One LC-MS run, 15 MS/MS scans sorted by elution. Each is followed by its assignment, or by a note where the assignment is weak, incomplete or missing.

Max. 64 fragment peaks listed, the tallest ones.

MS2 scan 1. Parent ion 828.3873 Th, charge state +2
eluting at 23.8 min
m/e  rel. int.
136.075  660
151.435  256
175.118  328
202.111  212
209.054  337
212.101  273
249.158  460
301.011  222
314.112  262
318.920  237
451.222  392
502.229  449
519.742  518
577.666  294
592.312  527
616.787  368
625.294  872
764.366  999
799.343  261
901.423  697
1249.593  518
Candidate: IYEPNHHGDAAFQR via the M+1 peak
Reliability: very likely
PTMs: none
Calculated mass: 1653.7648 Da
Intensity explained: 72%
Measured neutral mass: 1654.760 Da (M+1 peak)
Fragment annotation: 136.075 is immonium Y | 175.118 is y1 | 212.101 is internal PN | 249.158 is a2 | 451.222 is y8++ | 519.742 is y9++ | 592.312 is y5 | 616.787 is y11-NH3++ | 625.294 is y11++ | 764.366 is y7 | 901.423 is y8 | 1249.593 is y11

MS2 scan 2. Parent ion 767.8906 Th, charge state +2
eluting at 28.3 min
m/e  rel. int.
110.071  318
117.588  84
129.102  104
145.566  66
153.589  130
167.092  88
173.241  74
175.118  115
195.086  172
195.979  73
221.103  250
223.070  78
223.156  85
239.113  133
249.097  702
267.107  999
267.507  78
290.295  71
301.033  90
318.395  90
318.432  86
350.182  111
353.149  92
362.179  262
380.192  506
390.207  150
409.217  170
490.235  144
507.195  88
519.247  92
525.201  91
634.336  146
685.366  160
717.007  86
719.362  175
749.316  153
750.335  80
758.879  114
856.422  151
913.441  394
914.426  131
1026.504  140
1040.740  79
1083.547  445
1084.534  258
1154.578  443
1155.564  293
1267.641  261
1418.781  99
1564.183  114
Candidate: EHLAGLGHSIEQSR via the M+1 peak
Reliability: near certain
PTMs: none
Calculated mass: 1532.7696 Da
Intensity explained: 60%
Measured neutral mass: 1533.767 Da (M+1 peak)
Fragment annotation: 110.071 is immonium H | 167.092 is internal GH-CO | 175.118 is y1 | 195.086 is internal GH | 239.113 is a2 | 249.097 is b2-H2O | 267.107 is b2 | 362.179 is b3-H2O | 380.192 is b3 | 390.207 is y3 | 490.235 is b5-H2O | 519.247 is y4 | 634.336 is y12++ | 719.362 is y6 | 758.879 is p-NH3++ | 856.422 is y7 | 913.441 is y8 | 1083.547 is y10 | 1154.578 is y11

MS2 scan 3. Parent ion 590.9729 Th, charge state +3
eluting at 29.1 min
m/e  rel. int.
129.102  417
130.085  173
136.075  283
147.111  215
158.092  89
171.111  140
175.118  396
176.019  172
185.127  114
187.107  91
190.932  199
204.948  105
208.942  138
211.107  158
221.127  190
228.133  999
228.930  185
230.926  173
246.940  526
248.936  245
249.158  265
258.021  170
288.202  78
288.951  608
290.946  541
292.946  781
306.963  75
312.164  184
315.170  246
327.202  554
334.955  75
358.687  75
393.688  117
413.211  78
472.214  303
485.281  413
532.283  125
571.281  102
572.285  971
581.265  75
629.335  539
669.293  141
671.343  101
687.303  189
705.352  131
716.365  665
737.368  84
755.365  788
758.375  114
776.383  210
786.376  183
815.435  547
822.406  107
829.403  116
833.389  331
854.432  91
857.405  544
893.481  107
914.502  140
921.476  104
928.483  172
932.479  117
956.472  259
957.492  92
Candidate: AREN(deam)GGTVAVVSPNAATR
Reliability: very likely
PTMs: deamidation on N4
Calculated mass: 1769.9020 Da
Intensity explained: 29%
Measured neutral mass: 1769.897 Da
Fragment annotation: 158.092 is y1-NH3 | 175.118 is y1 | 315.170 is y6++ | 358.687 is y7++ | 393.688 is b8++ | 472.214 is b4 | 532.283 is y5 | 629.335 is y6 | 669.293 is b7-H2O | 687.303 is b7 | 716.365 is y7 | 758.375 is a8 | 786.376 is b8 | 815.435 is y8 | 857.405 is b9 | 914.502 is y9 | 928.483 is a10 | 956.472 is b10

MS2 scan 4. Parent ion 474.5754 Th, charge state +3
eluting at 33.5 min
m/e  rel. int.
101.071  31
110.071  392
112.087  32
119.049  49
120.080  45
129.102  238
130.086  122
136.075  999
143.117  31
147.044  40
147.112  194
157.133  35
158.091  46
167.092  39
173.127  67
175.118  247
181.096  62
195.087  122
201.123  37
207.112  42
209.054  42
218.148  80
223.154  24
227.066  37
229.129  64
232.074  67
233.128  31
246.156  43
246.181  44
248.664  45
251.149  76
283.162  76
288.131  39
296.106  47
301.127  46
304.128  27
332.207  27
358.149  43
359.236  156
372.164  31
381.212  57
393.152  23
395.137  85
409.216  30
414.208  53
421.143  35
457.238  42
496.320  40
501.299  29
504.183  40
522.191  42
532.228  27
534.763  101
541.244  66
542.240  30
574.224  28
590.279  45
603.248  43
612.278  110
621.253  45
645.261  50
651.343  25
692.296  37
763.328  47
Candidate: EN(-nh3)GHTVAAYHLVK
Reliability: likely
Measured neutral mass: 1420.704 Da
Fragment annotation: 110.071 is immonium H | 129.102 is y1-H2O | 130.086 is y1-NH3 | 136.075 is immonium Y | 147.112 is y1 | 167.092 is internal GH-CO | 173.127 is internal TV-CO | 195.087 is internal GH | 201.123 is internal TV | 209.054 is b2-H2O | 223.154 is internal HL-CO | 227.066 is b2 | 246.181 is y2 | 248.664 is y4++ | 251.149 is internal HL | 301.127 is internal YH | 372.164 is internal AYH | 393.152 is a4 | 409.216 is internal HTVA | 414.208 is internal YHL | 421.143 is b4 | 496.320 is y4 | 501.299 is y9++ | 504.183 is b5-H2O | 522.191 is b5 | 532.228 is b10++ | 603.248 is b6-H2O | 621.253 is b6 | 692.296 is b7 | 763.328 is b8

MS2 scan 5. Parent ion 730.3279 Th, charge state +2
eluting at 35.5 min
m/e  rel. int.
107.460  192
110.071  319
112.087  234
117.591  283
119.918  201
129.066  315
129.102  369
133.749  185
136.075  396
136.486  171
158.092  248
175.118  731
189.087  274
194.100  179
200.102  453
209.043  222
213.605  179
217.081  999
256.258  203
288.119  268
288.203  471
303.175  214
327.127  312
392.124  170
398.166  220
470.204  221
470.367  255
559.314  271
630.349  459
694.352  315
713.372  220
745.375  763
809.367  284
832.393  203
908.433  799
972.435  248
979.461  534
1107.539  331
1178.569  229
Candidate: TDAGAAYDATVTM(ox)R via the M+1 peak
Reliability: very likely
PTMs: oxidation on M13
Calculated mass: 1457.6457 Da
Intensity explained: 51%
Measured neutral mass: 1458.641 Da (M+1 peak)
Fragment annotation: 112.087 is immonium R-NH3 | 136.075 is immonium Y | 158.092 is y1-NH3 | 175.118 is y1 | 189.087 is a2 | 200.102 is internal AGA | 217.081 is b2 | 288.119 is b3 | 327.127 is b4-H2O | 398.166 is b5-H2O | 559.314 is y5-CH4SO | 694.352 is y6 | 745.375 is y7-CH4SO | 809.367 is y7 | 972.435 is y8 | 1107.539 is y11-CH4SO | 1178.569 is y12-CH4SO

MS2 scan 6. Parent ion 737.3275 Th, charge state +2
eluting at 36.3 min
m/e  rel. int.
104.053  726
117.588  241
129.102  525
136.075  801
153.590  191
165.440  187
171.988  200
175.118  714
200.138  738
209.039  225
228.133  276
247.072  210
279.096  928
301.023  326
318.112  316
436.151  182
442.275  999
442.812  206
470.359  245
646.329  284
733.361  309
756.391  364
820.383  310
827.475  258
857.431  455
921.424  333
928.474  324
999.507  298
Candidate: YDMAATSSPVM(ox)QR via the M+1 peak
Reliability: very likely
PTMs: oxidation on M11
Calculated mass: 1471.6436 Da
Intensity explained: 43%
Measured neutral mass: 1472.640 Da (M+1 peak)
Fragment annotation: 104.053 is immonium M | 136.075 is immonium Y | 175.118 is y1 | 279.096 is b2 | 318.112 is internal DMA | 646.329 is y5 | 733.361 is y6 | 756.391 is y7-CH4SO | 928.474 is y9-CH4SO

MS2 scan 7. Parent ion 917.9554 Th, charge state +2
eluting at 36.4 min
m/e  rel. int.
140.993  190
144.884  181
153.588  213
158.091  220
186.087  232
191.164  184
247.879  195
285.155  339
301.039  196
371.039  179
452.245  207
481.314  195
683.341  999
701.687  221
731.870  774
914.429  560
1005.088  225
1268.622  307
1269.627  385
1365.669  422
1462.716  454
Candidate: NAVSPPPSAVGPQSPDASR via the M+1 peak
Reliability: very likely
PTMs: none
Calculated mass: 1832.9017 Da
Intensity explained: 68%
Measured neutral mass: 1833.896 Da (M+1 peak)
Fragment annotation: 158.091 is a2 | 186.087 is b2 | 285.155 is b3 | 683.341 is y14++ | 731.870 is y15++ | 914.429 is y9 | 1268.622 is y13 | 1269.627 is y13 13C | 1365.669 is y14 | 1462.716 is y15

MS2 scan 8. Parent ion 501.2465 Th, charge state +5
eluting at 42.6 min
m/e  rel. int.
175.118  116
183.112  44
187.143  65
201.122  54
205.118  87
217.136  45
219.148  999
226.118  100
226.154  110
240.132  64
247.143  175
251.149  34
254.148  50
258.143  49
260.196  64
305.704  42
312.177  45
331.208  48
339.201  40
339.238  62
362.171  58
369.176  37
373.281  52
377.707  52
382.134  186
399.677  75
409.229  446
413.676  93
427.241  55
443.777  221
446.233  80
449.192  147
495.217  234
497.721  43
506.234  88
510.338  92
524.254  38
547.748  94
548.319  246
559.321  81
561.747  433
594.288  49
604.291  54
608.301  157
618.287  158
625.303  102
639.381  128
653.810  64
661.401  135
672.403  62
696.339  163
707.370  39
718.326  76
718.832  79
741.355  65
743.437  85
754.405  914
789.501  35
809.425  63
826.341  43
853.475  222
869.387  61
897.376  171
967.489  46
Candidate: SGRDESGHAPQLAEVGTLATDPHR via the M+1 peak
Reliability: near certain
PTMs: none
Calculated mass: 2500.2055 Da
Intensity explained: 34%
Measured neutral mass: 2501.196 Da (M+1 peak)
Fragment annotation: 175.118 is y1 | 205.118 is y3++ | 226.118 is internal PQ | 240.132 is internal VGT-H2O | 258.143 is internal VGT | 312.177 is y2 | 339.201 is internal PQL | 409.229 is y3 | 413.676 is b8++ | 449.192 is b9++ | 497.721 is b10++ | 524.254 is y4 | 561.747 is b11++ | 618.287 is b12++ | 625.303 is y5 | 653.810 is b13++ | 696.339 is y6 | 718.326 is b14++ | 718.832 is b14++ 13C | 809.425 is y7 | 826.341 is b8 | 869.387 is a9 | 897.376 is b9 | 967.489 is y9

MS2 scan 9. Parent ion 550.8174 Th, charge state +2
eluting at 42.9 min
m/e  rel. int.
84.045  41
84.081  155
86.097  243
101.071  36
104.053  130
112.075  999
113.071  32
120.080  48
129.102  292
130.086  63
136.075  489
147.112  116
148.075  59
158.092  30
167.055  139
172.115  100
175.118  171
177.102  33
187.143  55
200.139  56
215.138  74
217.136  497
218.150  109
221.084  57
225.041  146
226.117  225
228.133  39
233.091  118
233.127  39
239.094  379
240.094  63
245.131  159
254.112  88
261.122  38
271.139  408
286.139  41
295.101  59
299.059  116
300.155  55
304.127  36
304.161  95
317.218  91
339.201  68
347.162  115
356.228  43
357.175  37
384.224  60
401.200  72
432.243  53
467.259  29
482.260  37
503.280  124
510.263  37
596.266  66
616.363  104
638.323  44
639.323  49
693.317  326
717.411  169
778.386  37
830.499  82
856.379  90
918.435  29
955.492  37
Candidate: K(fo)NITIADVAK
Reliability: very likely
PTMs: formylation on K1
Calculated mass: 1099.6237 Da
Intensity explained: 31%
Measured neutral mass: 1099.620 Da
Fragment annotation: 84.081 is immonium K-NH3 | 86.097 is immonium L/I | 129.102 is a1 | 130.086 is y1-NH3 | 147.112 is y1 | 200.139 is y2-H2O | 218.150 is y2 | 254.112 is b2-NH3 | 271.139 is b2 | 286.139 is internal ADV | 300.155 is internal IAD | 317.218 is y3 | 356.228 is a3 | 357.175 is internal ADVA | 384.224 is b3 | 401.200 is internal TIAD | 432.243 is y4 | 467.259 is b4-H2O | 503.280 is y5 | 616.363 is y6 | 717.411 is y7 | 830.499 is y8

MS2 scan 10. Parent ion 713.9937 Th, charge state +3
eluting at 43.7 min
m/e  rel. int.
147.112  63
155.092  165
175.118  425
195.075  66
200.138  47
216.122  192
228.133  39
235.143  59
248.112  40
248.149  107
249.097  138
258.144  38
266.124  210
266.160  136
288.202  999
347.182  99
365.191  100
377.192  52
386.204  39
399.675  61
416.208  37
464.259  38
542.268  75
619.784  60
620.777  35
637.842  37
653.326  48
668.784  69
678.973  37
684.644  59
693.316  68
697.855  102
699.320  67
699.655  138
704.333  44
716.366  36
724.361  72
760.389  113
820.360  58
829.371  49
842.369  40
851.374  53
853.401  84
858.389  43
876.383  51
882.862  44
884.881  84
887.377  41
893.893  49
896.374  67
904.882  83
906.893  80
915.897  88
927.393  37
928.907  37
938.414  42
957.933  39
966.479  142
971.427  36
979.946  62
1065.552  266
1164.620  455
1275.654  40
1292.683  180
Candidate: HKEGYFPVAPTDTQQDIR, carrying a calcium ion in place of two protons (+37.947 Da) at an undetermined site
Reliability: long shot
Measured neutral mass: 2138.959 Da
Fragment annotation: 175.118 is y1 | 248.149 is b2-H2O | 266.160 is b2 | 288.202 is y2 | 377.192 is b3-H2O | 386.204 is y3-NH3 | 760.389 is y6 | 842.369 is b7-NH3 | 928.907 is y16-H2O++

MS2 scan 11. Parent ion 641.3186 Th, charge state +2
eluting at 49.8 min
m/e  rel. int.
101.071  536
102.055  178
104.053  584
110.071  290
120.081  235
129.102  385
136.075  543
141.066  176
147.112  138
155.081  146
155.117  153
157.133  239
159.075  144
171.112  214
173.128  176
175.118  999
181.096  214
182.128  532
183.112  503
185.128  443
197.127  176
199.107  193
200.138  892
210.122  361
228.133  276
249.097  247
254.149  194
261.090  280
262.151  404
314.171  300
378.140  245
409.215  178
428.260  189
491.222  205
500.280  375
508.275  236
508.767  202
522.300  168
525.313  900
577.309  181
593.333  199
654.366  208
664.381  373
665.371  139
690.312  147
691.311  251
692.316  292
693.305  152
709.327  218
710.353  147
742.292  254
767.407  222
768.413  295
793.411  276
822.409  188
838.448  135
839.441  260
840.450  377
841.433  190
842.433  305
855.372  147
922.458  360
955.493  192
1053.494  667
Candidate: QVMEEAALAYR via the M+1 peak
Reliability: near certain
PTMs: none
Calculated mass: 1279.6231 Da
Intensity explained: 37%
Measured neutral mass: 1280.623 Da (M+1 peak)
Fragment annotation: 101.071 is a1 | 102.055 is immonium E | 104.053 is immonium M | 136.075 is immonium Y | 175.118 is y1 | 200.138 is a2 | 210.122 is b2-H2O | 228.133 is b2 | 409.215 is y3 | 522.300 is y4 | 593.333 is y5 | 664.381 is y6 | 742.292 is b7-NH3 | 793.411 is y7 | 855.372 is b8-NH3 | 922.458 is y8 | 1053.494 is y9

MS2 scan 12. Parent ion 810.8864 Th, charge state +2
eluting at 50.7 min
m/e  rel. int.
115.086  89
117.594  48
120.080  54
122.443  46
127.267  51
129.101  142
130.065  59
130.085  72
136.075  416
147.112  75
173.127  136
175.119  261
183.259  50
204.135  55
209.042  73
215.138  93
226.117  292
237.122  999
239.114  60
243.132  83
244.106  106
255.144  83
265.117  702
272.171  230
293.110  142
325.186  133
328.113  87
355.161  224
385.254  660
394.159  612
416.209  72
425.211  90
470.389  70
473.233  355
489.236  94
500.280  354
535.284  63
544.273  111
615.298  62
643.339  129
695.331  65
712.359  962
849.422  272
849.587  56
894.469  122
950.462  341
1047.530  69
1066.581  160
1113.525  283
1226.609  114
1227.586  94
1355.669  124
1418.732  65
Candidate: TYELYTHPDDLPR via the M+1 peak
Reliability: near certain
PTMs: none
Calculated mass: 1618.7627 Da
Intensity explained: 70%
Measured neutral mass: 1619.758 Da (M+1 peak)
Fragment annotation: 136.075 is immonium Y | 175.119 is y1 | 215.138 is internal EL-CO | 237.122 is a2 | 239.114 is internal TH | 243.132 is internal EL | 255.144 is y2-NH3 | 265.117 is b2 | 272.171 is y2 | 293.110 is internal YE | 328.113 is internal PDD | 385.254 is y3 | 394.159 is b3 | 416.209 is y7-H2O++ | 425.211 is y7++ | 489.236 is b4-H2O | 500.280 is y4 | 615.298 is y5 | 695.331 is y6-NH3 | 712.359 is y6 | 849.422 is y7 | 950.462 is y8 | 1113.525 is y9 | 1226.609 is y10

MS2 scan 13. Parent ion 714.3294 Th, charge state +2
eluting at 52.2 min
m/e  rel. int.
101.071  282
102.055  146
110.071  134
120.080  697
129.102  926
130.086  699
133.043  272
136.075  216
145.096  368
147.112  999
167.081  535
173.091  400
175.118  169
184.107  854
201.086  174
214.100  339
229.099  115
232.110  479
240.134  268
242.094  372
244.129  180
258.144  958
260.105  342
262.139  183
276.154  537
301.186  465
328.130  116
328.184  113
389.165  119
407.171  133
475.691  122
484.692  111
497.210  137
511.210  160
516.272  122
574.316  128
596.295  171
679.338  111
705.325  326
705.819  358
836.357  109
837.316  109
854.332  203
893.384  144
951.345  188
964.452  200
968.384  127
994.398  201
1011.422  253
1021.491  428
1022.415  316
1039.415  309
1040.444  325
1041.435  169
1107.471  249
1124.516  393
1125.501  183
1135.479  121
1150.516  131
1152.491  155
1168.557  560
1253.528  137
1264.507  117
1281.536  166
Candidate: QMFGPGVDNAIEK and a sodium ion in place of a proton (+21.982 Da), position not fixed by the fragments
Reliability: very likely
Measured neutral mass: 1426.644 Da
Fragment annotation: 101.071 is a1 | 102.055 is immonium E | 120.080 is immonium F | 129.102 is y1-H2O | 130.086 is y1-NH3 | 147.112 is y1 | 232.110 is a2 | 242.094 is b2-H2O | 258.144 is y2-H2O | 260.105 is b2 | 276.154 is y2 | 389.165 is b3-H2O | 407.171 is b3 | 574.316 is y5 | 705.325 is p-H2O++ | 705.819 is p-NH3++ | 837.316 is b8-NH3 | 854.332 is b8 | 951.345 is b9-NH3 | 964.452 is y9 | 968.384 is b9 | 1011.422 is a10 | 1021.491 is y10 | 1022.415 is b10-NH3 | 1039.415 is b10 | 1124.516 is a11 | 1135.479 is b11-NH3 | 1152.491 is b11 | 1168.557 is y11 | 1264.507 is b12-NH3 | 1281.536 is b12

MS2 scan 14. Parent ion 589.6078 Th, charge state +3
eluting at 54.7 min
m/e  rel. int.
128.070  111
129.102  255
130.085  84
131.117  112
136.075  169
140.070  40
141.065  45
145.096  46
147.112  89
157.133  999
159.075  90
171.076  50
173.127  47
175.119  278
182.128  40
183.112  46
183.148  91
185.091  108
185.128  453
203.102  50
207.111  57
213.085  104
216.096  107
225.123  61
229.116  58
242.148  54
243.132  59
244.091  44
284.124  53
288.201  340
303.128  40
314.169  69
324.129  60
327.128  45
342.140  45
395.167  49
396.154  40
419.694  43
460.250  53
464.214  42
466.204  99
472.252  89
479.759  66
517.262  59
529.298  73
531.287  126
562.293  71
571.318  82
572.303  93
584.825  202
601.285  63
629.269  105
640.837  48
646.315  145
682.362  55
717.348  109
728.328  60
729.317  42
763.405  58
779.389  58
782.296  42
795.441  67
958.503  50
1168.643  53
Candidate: ADHAAYVSSFADAGDLR via the M+1 peak
Reliability: near certain
PTMs: none
Calculated mass: 1764.8067 Da
Intensity explained: 26%
Measured neutral mass: 1765.802 Da (M+1 peak)
Fragment annotation: 136.075 is immonium Y | 159.075 is a2 | 175.119 is y1 | 244.091 is internal DAG | 288.201 is y2 | 324.129 is b3 | 395.167 is b4 | 460.250 is y4 | 466.204 is b5 | 531.287 is y5 | 629.269 is b6 | 646.315 is y6 | 717.348 is y7 | 728.328 is b7

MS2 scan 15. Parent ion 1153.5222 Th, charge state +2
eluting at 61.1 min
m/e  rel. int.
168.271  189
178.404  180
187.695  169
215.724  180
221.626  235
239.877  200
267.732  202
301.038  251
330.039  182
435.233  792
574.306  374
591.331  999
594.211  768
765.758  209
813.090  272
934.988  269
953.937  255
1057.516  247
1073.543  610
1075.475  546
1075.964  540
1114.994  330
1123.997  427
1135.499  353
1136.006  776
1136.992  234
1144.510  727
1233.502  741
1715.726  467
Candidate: GINDGDYVYVDGNPVDRPYR plus a sodium ion in place of a proton (+21.982 Da), site not determined
Reliability: toss-up
Measured neutral mass: 2305.030 Da
Fragment annotation: 435.233 is y3 | 574.306 is y4-NH3 | 591.331 is y4 | 594.211 is b6 | 1073.543 is y9 | 1144.510 is p-H2O++ | 1233.502 is b11 | 1715.726 is b16

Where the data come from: The origin of the sample is Nitrospira moscoviensis. Experimental condition: run type: fraction series; strain: M-1; genome: NZ_CP011801.1; material: cells; medium: NOB mineral salts medium with nitrite; setting: membrane bioreactor, steady state; extract: soluble protein fraction, high pH reversed-phase fractionated; fraction: high pH fraction 3. The enzyme used for digestion was trypsin. Spectra from Q Exactive.